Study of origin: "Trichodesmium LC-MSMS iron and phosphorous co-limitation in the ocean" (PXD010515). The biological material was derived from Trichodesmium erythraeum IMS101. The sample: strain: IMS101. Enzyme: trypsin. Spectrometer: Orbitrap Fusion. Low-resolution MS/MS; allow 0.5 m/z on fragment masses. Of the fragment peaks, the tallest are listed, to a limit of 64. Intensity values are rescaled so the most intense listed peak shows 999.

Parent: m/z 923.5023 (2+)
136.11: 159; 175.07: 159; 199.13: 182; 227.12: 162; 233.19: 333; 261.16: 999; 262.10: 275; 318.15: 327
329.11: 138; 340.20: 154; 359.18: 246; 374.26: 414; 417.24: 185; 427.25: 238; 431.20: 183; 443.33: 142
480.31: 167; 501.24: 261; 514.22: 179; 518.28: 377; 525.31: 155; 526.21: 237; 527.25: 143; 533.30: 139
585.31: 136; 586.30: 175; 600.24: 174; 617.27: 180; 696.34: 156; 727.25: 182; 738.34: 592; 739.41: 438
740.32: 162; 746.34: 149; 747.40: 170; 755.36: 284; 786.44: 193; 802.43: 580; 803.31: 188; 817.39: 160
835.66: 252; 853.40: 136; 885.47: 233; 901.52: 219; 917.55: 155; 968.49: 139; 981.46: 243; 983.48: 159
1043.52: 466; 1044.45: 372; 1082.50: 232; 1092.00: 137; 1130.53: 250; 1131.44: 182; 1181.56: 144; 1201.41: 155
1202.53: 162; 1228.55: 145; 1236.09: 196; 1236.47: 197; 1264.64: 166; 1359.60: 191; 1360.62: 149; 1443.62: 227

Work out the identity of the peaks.
b2 261.16, y10 1043.52, b3 374.26, y5 518.28, y10 isotope 1044.45, a2 233.19, y3 318.15, y5-NH3 501.24, y11 1130.53, b11-H2O 1082.50, y14 1359.60, y4 417.24, y11 isotope 1131.44, y6 617.27, y8 817.39, y7 746.34, y14 isotope 1360.62

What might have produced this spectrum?
IFLIGTASPEAEVTVNGK (confidence 0.99)